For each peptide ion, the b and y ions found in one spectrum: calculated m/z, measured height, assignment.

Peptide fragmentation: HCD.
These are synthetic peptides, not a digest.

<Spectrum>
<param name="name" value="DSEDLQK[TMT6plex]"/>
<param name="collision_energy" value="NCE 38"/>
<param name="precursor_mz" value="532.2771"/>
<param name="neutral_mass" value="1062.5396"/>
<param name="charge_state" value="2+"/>
<mz>203.066 332.109 376.276 447.136 504.334 617.418 732.445</mz>
<intensity>2100 1500 9102 2000 10000 2700 2800</intensity>
<label>"b2" "b3" "y1" "b4" "y2" "y3" "y4"</label>
</Spectrum>

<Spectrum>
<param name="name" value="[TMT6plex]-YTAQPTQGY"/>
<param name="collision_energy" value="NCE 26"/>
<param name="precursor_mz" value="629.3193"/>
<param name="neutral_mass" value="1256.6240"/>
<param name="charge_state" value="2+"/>
<mz>182.081 239.103 367.161 494.281 565.262 693.377 790.430 891.477 1019.536 1076.557</mz>
<intensity>800 600 600 200 1500 10000 200 2300 700 400</intensity>
<label>"y1" "y2" "y3" "b2" "y5" "b4" "b5" "b6" "b7" "b8"</label>
</Spectrum>

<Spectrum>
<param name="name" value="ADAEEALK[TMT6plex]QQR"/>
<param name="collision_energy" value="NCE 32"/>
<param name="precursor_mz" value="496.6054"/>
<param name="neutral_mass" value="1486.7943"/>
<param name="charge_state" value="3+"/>
<mz>175.119 187.071 258.108 303.178 387.151 394.751 431.236 451.293 486.811 516.194 551.333 615.854 651.372 657.349 708.886</mz>
<intensity>1400 3701 1200 300 300 1400 800 2400 5200 200 9199 6299 10000 100 3401</intensity>
<label>"y1" "b2" "b3" "y2" "b4" "y4 2+" "y3" "y5 2+" "y6 2+" "b5" "y7 2+" "y8 2+" "y9 2+" "b10 2+" "y10 2+"</label>
</Spectrum>

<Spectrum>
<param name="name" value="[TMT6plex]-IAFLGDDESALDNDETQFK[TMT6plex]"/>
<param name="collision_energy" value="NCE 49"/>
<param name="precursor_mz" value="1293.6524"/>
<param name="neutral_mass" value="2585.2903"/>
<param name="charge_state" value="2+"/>
<mz>343.254 376.276 414.291 523.344 561.360 651.403 674.444 731.465 752.450 846.492 881.493 961.519 1090.562 1177.594</mz>
<intensity>10000 2300 9502 1200 3701 300 900 300 200 800 200 1000 300 200</intensity>
<label>"b1" "y1" "b2" "y2" "b3" "y3" "b4" "b5" "y4" "b6" "y5" "b7" "b8" "b9"</label>
</Spectrum>

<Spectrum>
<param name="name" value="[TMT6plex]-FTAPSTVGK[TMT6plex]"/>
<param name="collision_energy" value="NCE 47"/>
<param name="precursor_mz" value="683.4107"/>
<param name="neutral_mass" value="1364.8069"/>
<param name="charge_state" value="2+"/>
<mz>376.276 377.239 433.297 478.286 532.366 549.323 633.413 646.376 720.445 733.408 817.498 834.456 888.535 989.583 990.546</mz>
<intensity>3201 10000 6099 9102 2100 4299 1200 400 1100 1100 3201 600 600 300 200</intensity>
<label>"y1" "b1" "y2" "b2" "y3" "b3" "y4" "b4" "y5" "b5" "y6" "b6" "y7" "y8" "b8"</label>
</Spectrum>

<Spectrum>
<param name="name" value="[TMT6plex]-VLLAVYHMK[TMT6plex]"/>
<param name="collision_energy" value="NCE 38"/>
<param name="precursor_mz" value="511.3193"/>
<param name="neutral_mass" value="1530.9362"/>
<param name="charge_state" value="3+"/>
<mz>322.691 329.239 376.276 404.223 442.323 489.276 507.316 513.321 555.407 626.444 644.375 725.512 807.438 888.576 906.507 977.544</mz>
<intensity>4299 1400 4900 800 2600 100 10000 300 4600 9502 3401 5400 1200 1600 200 100</intensity>
<label>"y3 2+" "b1" "y1" "y4 2+" "b2" "y6 2+" "y2" "b7 2+" "b3" "b4" "y3" "b5" "y4" "b6" "y5" "y6"</label>
</Spectrum>

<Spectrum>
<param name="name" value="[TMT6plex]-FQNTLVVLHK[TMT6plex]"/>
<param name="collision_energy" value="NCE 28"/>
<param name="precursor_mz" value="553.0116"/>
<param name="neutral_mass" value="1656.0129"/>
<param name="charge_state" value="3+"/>
<mz>257.171 313.713 363.247 376.276 412.781 469.323 505.297 513.335 619.340 626.419 640.898 641.379 720.388 725.487 824.556 833.472 932.540 1031.609 1144.693</mz>
<intensity>4800 2900 2200 4299 700 200 200 10000 600 3999 200 1000 2300 3000 800 3799 4299 2800 1400</intensity>
<label>"y2 2+" "y3 2+" "y4 2+" "y1" "y5 2+" "y6 2+" "b2" "y2" "b3" "y3" "y9 2+" "b9 2+" "b4" "y4" "y5" "b5" "b6" "b7" "b8"</label>
</Spectrum>

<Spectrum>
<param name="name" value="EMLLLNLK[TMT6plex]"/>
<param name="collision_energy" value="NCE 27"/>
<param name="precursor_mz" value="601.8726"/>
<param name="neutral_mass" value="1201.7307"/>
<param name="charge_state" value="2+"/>
<mz>261.090 374.174 376.276 415.289 471.831 487.258 489.360 600.343 603.403 714.385 716.487 829.571 942.655</mz>
<intensity>3301 5098 6299 400 800 2700 3501 800 10000 600 7002 3000 500</intensity>
<label>"b2" "b3" "y1" "y5 2+" "y6 2+" "b4" "y2" "b5" "y3" "b6" "y4" "y5" "y6"</label>
</Spectrum>

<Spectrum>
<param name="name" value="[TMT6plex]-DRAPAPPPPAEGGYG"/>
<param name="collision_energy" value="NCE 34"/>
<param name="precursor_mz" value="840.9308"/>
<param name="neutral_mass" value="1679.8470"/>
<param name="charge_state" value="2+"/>
<mz>239.103 296.124 345.197 467.769 482.188 501.298 516.295 564.822 572.335 600.340 650.278 664.862 669.388 693.372 721.883 740.425 747.331 803.415 837.478 844.384 934.531 941.436 1031.583 1199.673 1328.716 1336.664 1385.737 1442.759</mz>
<intensity>900 100 800 10000 100 900 5801 1400 600 2100 900 2900 300 1801 3101 3999 4299 800 1300 2300 1000 1899 100 300 300 300 100 400</intensity>
<label>"y2" "y3" "b1" "b7 2+" "y5" "b2" "b8 2+" "b9 2+" "b3" "b10 2+" "y7" "b11 2+" "b4" "b12 2+" "b13 2+" "b5" "y8" "b14 2+" "b6" "y9" "b7" "y10" "b8" "b10" "b11" "y14" "b12" "b13"</label>
</Spectrum>

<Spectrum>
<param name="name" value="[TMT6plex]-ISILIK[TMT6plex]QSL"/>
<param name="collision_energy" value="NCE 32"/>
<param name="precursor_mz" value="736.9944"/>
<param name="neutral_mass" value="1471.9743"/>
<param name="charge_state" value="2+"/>
<mz>343.254 430.286 543.370 563.902 627.931 656.454 671.447 704.450 769.539 817.534 930.619 1043.703 1130.735</mz>
<intensity>10000 4299 4800 7900 9902 6099 8599 6401 3999 4399 4399 2300 8999</intensity>
<label>"b1" "b2" "b3" "b6 2+" "b7 2+" "b4" "b8 2+" "y4" "b5" "y5" "y6" "y7" "y8"</label>
</Spectrum>

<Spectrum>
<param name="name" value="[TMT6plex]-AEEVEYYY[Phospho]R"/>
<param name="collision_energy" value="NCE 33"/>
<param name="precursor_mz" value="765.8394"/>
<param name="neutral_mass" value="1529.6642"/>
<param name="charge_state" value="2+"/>
<mz>175.119 301.207 418.149 430.250 559.292 581.212 658.361 744.275 787.404 873.318 950.467 972.386 1101.429 1113.530 1230.471 1356.560</mz>
<intensity>8398 5200 1200 5000 6099 1300 3601 6001 10000 1400 4700 2300 1400 2400 1400 1899</intensity>
<label>"y1" "b1" "y2" "b2" "b3" "y3" "b4" "y4" "b5" "y5" "b6" "y6" "y7" "b7" "y8" "b8"</label>
</Spectrum>